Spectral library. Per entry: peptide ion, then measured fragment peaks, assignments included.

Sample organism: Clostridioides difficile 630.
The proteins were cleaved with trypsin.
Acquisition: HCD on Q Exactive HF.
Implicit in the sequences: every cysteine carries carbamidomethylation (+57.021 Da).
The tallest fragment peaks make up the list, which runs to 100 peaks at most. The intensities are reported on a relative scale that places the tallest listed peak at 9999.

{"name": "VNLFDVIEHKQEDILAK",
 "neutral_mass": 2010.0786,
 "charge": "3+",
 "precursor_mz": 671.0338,
 "ms2": {"110.072": [383, "immonium H"], "120.081": [1727, "immonium F"], "121.383": 213, "127.087": 304, "129.103": [1827, "y1-H2O"], "130.087": [1240, "y1-NH3"], "141.102": 221, "147.113": [1553, "y1"], "155.118": 301, "169.097": 2164, "183.112": 277, "186.124": [1384, "a2"], "187.108": 790, "188.130": 223, "197.092": [2551, "b2-NH3"], "199.181": [994, "int IL-CO"], "200.139": [2101, "y2-H2O"], "201.123": [1786, "y2-NH3"], "214.119": [9999, "b2"], "218.150": [2663, "y2"], "227.176": [1014, "int IL"], "228.135": [762, "int NL"], "229.118": 5551, "233.166": [1150, "int LF-CO"], "261.159": [924, "int LF"], "266.162": [302, "int HK"], "282.182": 1462, "305.978": 1043, "317.218": 265, "326.171": 381, "327.205": [1665, "b3"], "330.185": 255, "331.236": [1515, "y3"], "342.202": 2658, "362.170": [867, "int FDV"], "374.243": 279, "376.184": 1493, "384.227": 249, "429.252": 1418, "444.316": [1620, "y4"], "446.261": 235, "447.257": 243, "475.259": [335, "int LFDV"], "490.235": [345, "int NLFD"], "541.303": [1078, "y9^2"], "589.301": [281, "b5"], "604.298": 302, "605.826": [353, "y10^2"], "642.381": 5068, "662.368": [1150, "b11^2"], "662.868": [1167, "b11^2 13C"], "677.836": 473, "688.392": [358, "y6"], "711.903": [1208, "y12^2"], "712.397": 1276, "713.366": 260, "734.368": 251, "734.867": 402, "741.457": 2314, "769.416": [2929, "y13^2"], "816.449": [1221, "y7"], "842.948": [3410, "y14^2"], "880.429": 381, "888.520": 4948, "899.496": [1705, "y15^2"], "899.990": [2087, "y15^2 13C"], "933.428": 250, "944.545": [1516, "y8"], "948.506": 526, "956.515": [1278, "y16^2"], "962.469": 241, "993.502": 419, "1001.604": 3156, "1081.593": [1628, "y9"], "1114.690": 1377, "1210.651": [1072, "y10"], "1320.693": 437, "1323.728": [282, "b11"], "1324.727": 743, "1354.687": 283, "1355.670": 268, "1538.811": 248, "1630.542": 260, "1757.120": 259}}
Reliability: confident

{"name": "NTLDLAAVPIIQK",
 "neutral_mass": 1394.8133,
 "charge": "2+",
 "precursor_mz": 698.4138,
 "ms2": {"101.071": [428, "immonium Q"], "104.053": 373, "120.081": 1252, "129.065": 240, "129.102": [1135, "y1-H2O"], "130.086": [1344, "y1-NH3"], "136.076": 438, "142.994": 225, "143.081": [845, "int AA"], "147.113": [1922, "y1"], "157.097": 333, "171.076": 1191, "176.106": 257, "183.149": [801, "int PI-CO"], "187.144": [233, "int TL-CO"], "188.103": [2915, "a2"], "198.088": [1655, "b2-H2O"], "200.140": 274, "201.124": [1900, "int LD-CO"], "205.100": 915, "209.953": 1741, "211.144": [1380, "int PI"], "215.139": [243, "int TL"], "216.098": [4672, "b2"], "221.129": 5161, "228.134": 246, "228.170": 227, "229.118": [1763, "int LD"], "233.096": 351, "240.135": 386, "242.149": [1394, "int IQ"], "246.181": 253, "249.123": 1621, "257.126": 234, "257.160": [1039, "y2-H2O"], "258.145": [1620, "y2-NH3"], "275.172": [1756, "y2"], "276.151": 272, "283.175": 387, "284.161": 319, "294.144": 407, "299.171": 292, "300.155": [514, "int DLA"], "305.968": 225, "306.004": 288, "310.215": [285, "int VPI"], "311.172": [1139, "b3-H2O"], "312.155": [429, "b3-NH3"], "324.229": [1316, "int PII"], "329.182": [877, "b3"], "330.166": [348, "int TLD"], "332.160": 853, "342.204": [381, "int LDL"], "350.171": 265, "351.171": 355, "356.228": 241, "371.193": [1005, "int DLAA"], "374.242": 273, "388.255": [2252, "y3"], "426.197": [1036, "b4-H2O"], "427.184": [1108, "b4-NH3"], "439.216": 908, "444.211": [1579, "b4"], "452.289": [1592, "int PIIQ"], "484.287": 300, "497.243": 312, "502.298": 406, "540.264": [269, "b5-NH3"], "552.302": 352, "558.758": 240, "567.310": 249, "598.393": [9999, "y5"], "610.321": [358, "b6-H2O"], "611.305": [308, "b6-NH3"], "615.379": 1149, "623.330": 492, "626.290": 245, "628.327": [260, "b6"], "682.345": [502, "b7-NH3"], "726.334": 351, "729.470": 284, "752.360": 418, "768.498": [2959, "y7"], "779.359": 1014, "839.536": [3471, "y8"], "842.513": 263, "843.506": 837, "874.417": 795, "883.399": 1181, "892.447": 839, "913.543": 972, "914.551": 1324, "915.542": 355, "952.620": [805, "y9"], "1045.583": 341, "1067.642": [1902, "y10"], "1097.572": 276, "1146.631": 493, "1168.574": 268, "1180.719": [376, "y11"]}}
Reliability: confident

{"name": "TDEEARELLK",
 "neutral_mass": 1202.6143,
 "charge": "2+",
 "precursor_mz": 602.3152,
 "ms2": {"101.071": 331, "102.055": [908, "immonium E"], "110.071": 496, "117.498": 283, "117.610": 239, "120.081": 1802, "129.065": 1098, "129.102": [8926, "y1-H2O"], "130.087": [7721, "y1-NH3"], "133.060": 284, "133.760": 237, "136.076": 3023, "141.102": 363, "143.117": 495, "145.097": 400, "147.113": [9999, "y1"], "159.091": 422, "169.097": 286, "171.077": 2477, "173.055": 295, "173.092": 377, "173.129": 302, "175.119": 437, "181.096": 233, "184.155": 227, "185.165": 384, "186.122": 249, "189.087": [2513, "a2"], "191.608": 280, "197.164": 243, "199.071": [377, "b2-H2O"], "201.121": 280, "204.134": 327, "217.062": 291, "217.082": [5319, "b2"], "221.092": 293, "230.076": 1103, "242.187": [347, "y2-H2O"], "244.819": 224, "245.075": [267, "int DE"], "246.181": 314, "259.090": 255, "260.197": [3031, "y2"], "305.966": 307, "305.999": 487, "346.124": [1149, "b3"], "355.121": 267, "373.281": [383, "y3"], "416.176": [444, "b7^2"], "449.717": 251, "458.719": 1674, "472.721": [253, "b8^2"], "485.270": [512, "y8-H2O^2"], "494.278": [2961, "y8^2"], "502.326": [255, "y4"], "545.351": 231, "551.787": [1024, "y9^2"], "570.330": 309, "570.631": 231, "580.292": 334, "584.278": 352, "593.304": [1020, "parent-H2O^2"], "599.305": 272, "615.266": 547, "658.419": [539, "y5"], "684.389": 268, "700.343": 254, "702.297": 565, "712.424": 287, "728.351": 960, "729.463": [2102, "y6"], "756.372": 273, "763.381": 379, "803.349": [481, "a7"], "815.373": 337, "831.349": [4953, "b7"], "833.403": 395, "840.486": [390, "y7-H2O"], "841.452": 1916, "842.432": 364, "858.503": [2457, "y7"], "859.482": 465, "900.396": 367, "916.433": [2465, "a8"], "926.412": 324, "944.432": [7287, "b8"], "956.466": 367, "957.456": 271, "958.415": 256, "969.528": [1030, "y8-H2O"], "987.550": [3778, "y8"], "988.541": 1433, "1029.520": [3309, "a9"], "1039.465": 409, "1040.495": [273, "b9-NH3"], "1057.518": [6695, "b9"], "1074.518": 284, "1075.524": 487, "1102.560": 1178, "1103.582": 811}}
Reliability: confident

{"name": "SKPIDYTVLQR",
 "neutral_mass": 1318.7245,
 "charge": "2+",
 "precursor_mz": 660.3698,
 "ms2": {"102.055": 178, "110.071": 154, "120.081": 863, "122.731": 311, "122.842": 117, "129.103": 9999, "129.112": 235, "129.114": [272, "immonium R"], "130.087": 410, "136.076": [1077, "immonium Y"], "141.102": 221, "147.113": 218, "169.100": 100, "171.113": 415, "175.120": [947, "y1"], "181.098": 102, "183.150": [4143, "int PI-CO"], "198.123": [536, "b2-H2O"], "199.108": [176, "b2-NH3"], "201.122": [107, "int TV"], "211.144": [1283, "int PI"], "213.087": 154, "214.336": 113, "216.135": [1681, "b2"], "223.108": 114, "226.117": 107, "228.133": 115, "234.145": 134, "240.134": 163, "243.134": 125, "254.150": 131, "262.120": 127, "278.147": 112, "286.150": [112, "y2-NH3"], "303.177": [185, "y2"], "304.165": 130, "305.986": 239, "326.172": [1857, "int PID"], "338.169": 371, "367.238": 136, "416.261": [482, "y3"], "461.242": 197, "515.331": [617, "y4"], "546.753": 184, "552.807": [2051, "y9^2"], "572.269": 150, "590.281": [194, "int PIDYT"], "616.380": [1399, "y5"], "617.372": 696, "621.292": 467, "624.330": 124, "642.347": 2272, "671.339": 229, "764.317": 116, "779.442": [3005, "y6"], "816.404": 140, "821.409": 137, "877.434": [139, "y7-NH3"], "880.424": 412, "894.469": [6699, "y7"], "995.438": 207, "1007.552": [2173, "y8"], "1086.587": [155, "y9-H2O"], "1092.505": 211, "1104.606": [8046, "y9"], "1105.332": 121}}
Reliability: confident

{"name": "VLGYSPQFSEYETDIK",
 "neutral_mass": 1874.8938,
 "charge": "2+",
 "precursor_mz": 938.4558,
 "ms2": {"101.072": [516, "immonium Q"], "115.087": 881, "120.081": [1153, "immonium F"], "129.103": [1427, "y1-H2O"], "130.087": [1344, "y1-NH3"], "136.076": [7294, "immonium Y"], "147.113": [2766, "y1"], "157.097": [434, "int SP-CO"], "171.113": [358, "int LG"], "185.092": [484, "int SP"], "185.165": [9999, "a2"], "193.097": [3559, "int GY-CO"], "198.124": [534, "int PQ-CO"], "205.097": 418, "210.548": 1001, "210.572": 469, "213.160": [7343, "b2"], "217.082": [330, "int SE"], "221.092": [1671, "int GY"], "226.119": [4892, "int PQ"], "227.175": 504, "251.102": [1009, "int YS"], "258.108": 368, "260.197": [3408, "y2"], "270.181": [7050, "b3"], "282.181": 387, "290.115": [1594, "int GYS-H2O"], "294.182": 375, "295.142": [341, "int SPQ-H2O"], "303.208": 398, "306.182": 407, "308.124": [3816, "int GYS"], "312.194": 856, "313.152": [525, "int SPQ"], "334.140": 417, "334.175": [609, "int LGY"], "339.203": 1770, "344.148": 473, "357.215": [519, "y3-H2O"], "358.174": 399, "373.188": [1701, "int PQF"], "375.222": [536, "y3"], "388.222": 321, "389.182": 1095, "403.198": 1243, "405.188": 428, "405.251": 2973, "421.210": [1432, "int LGYS"], "457.247": 345, "460.220": [1196, "int SPQF"], "474.271": 890, "476.274": [1974, "y4"], "490.273": 352, "492.279": [434, "a5"], "502.265": [385, "b5-H2O"], "509.191": [542, "int SEYE"], "520.277": [470, "b5"], "587.301": [322, "y5-H2O"], "589.261": [507, "int PQFSE"], "605.314": [1593, "y5"], "620.289": 360, "621.285": [429, "y10-H2O^2"], "658.273": 365, "670.313": [360, "y11-NH3^2"], "678.820": [2822, "y11^2"], "707.250": 359, "722.848": 907, "733.364": 320, "752.328": [473, "int PQFSEY"], "768.381": [2666, "y6"], "844.405": 319, "845.416": 344, "881.378": 431, "882.370": 471, "897.419": [1506, "y7"], "984.451": [4484, "y8"], "1009.511": 432, "1025.472": 911, "1080.425": 343, "1096.510": 328, "1097.445": 2817, "1131.524": [4851, "y9"], "1133.540": 407, "1163.660": 478, "1172.596": 404, "1184.479": 963, "1210.539": 389, "1211.533": 1003, "1242.567": [939, "y10-NH3"], "1259.582": [964, "y10"], "1260.583": [1008, "y10 13C"], "1294.556": 383, "1295.602": 382, "1321.608": 337, "1338.606": [439, "y11-H2O"], "1339.637": 421, "1356.635": [8617, "y11"], "1443.672": [3137, "y12"], "1663.770": [486, "y14"], "1664.740": 1274}}
Reliability: confident

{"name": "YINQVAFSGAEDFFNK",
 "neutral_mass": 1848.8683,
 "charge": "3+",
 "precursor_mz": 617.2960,
 "ms2": {"101.072": [281, "immonium Q"], "102.056": [587, "immonium E"], "103.055": 221, "117.066": [150, "int SG-CO"], "120.081": [9999, "immonium F"], "126.267": 129, "129.066": [327, "int GA"], "129.103": [3496, "y1-H2O"], "129.113": 247, "130.087": [261, "y1-NH3"], "132.077": 265, "136.076": [2359, "immonium Y"], "145.061": [526, "int SG"], "147.113": [583, "y1"], "156.537": 131, "173.092": 183, "173.129": 1359, "191.119": 599, "201.124": 605, "204.088": 334, "207.113": [237, "int FS-CO"], "215.140": 186, "216.097": [180, "int SGA"], "217.100": 193, "222.097": 1150, "226.082": 302, "226.120": 251, "228.134": [264, "int IN"], "230.116": 202, "235.109": [759, "int FS"], "243.110": [1644, "int NQ"], "244.131": [228, "y2-NH3"], "245.074": 161, "249.133": 209, "249.160": [1760, "a2"], "258.109": [158, "int GAE"], "261.156": [1482, "y2"], "262.118": [187, "int FN"], "263.102": [211, "int DF"], "270.145": 187, "274.120": 151, "276.173": 172, "277.155": [604, "b2"], "294.182": 584, "295.665": 183, "305.966": 193, "305.998": 186, "325.153": 215, "335.180": 550, "342.178": [875, "int NQV"], "345.187": 174, "356.193": [242, "int INQ"], "391.197": [649, "b3"], "408.225": [1479, "y3"], "413.213": [208, "int NQVA"], "497.272": 249, "500.282": 224, "515.279": 201, "519.255": [972, "b4"], "555.295": [1092, "y4"], "568.310": 151, "569.272": 192, "577.275": 125, "584.275": 211, "596.341": 184, "608.318": 257, "608.809": 280, "647.343": 163, "655.307": 268, "670.321": [1387, "y5"], "672.339": [537, "b6-NH3"], "689.362": [851, "b6"], "717.339": 165, "761.386": 175, "768.437": 254, "774.378": 192, "799.356": [1202, "y6"], "800.370": 536, "844.474": 189, "862.420": 162, "863.437": 187, "870.395": [500, "y7"], "922.446": 189, "927.425": [1345, "y8"], "976.531": 183, "1014.456": [1118, "y9"], "1161.522": [237, "y10"], "1254.411": 146, "1610.634": 163}}
Reliability: confident